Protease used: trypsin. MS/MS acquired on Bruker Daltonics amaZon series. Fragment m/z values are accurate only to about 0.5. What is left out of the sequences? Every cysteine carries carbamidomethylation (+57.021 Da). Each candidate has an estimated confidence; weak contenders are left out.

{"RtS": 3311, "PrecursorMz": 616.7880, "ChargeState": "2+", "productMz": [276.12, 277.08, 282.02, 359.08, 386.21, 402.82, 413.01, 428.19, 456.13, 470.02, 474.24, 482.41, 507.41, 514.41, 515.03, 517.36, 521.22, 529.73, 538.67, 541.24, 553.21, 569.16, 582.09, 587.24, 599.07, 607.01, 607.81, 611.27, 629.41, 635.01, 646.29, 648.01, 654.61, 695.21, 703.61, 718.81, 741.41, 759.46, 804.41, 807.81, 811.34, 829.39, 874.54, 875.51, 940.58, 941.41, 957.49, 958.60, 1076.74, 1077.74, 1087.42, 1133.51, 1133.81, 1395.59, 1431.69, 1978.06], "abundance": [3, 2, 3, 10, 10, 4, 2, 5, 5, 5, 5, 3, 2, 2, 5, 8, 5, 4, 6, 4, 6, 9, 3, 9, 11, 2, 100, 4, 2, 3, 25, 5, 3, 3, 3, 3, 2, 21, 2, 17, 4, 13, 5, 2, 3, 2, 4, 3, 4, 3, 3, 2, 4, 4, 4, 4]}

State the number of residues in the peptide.
Its length is 11 residues.

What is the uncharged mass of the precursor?
It comes to 1231.561 Da, via (m/z − 1.00728) × 2.

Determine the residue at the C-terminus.
The residue is lysine (K).

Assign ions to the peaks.
- y2, 276.12
- y4, 517.36
- y5, 646.29
- y6, 759.46
- y7, 874.54
- y10, 1133.51
- b4, 359.08
- b5, 474.24
- b6, 587.24
- b8, 829.39
- b9, 957.49
- y3-H2O, 386.21
- y5-NH3, 629.41
- y6-H2O, 741.41
- b5-H2O, 456.13
- b6-H2O, 569.16
- b8-H2O, 811.34
- b9-NH3, 940.58
- p-H2O++, 607.81
- y7 M+1, 875.51
- b9-NH3 M+1, 941.41
- b9 M+1, 958.60

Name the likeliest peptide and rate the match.
#1 VGSDDIELQEK: almost certain

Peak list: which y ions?
y2, y4, y5, y6, y7 and y10.

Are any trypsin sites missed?
No site was missed.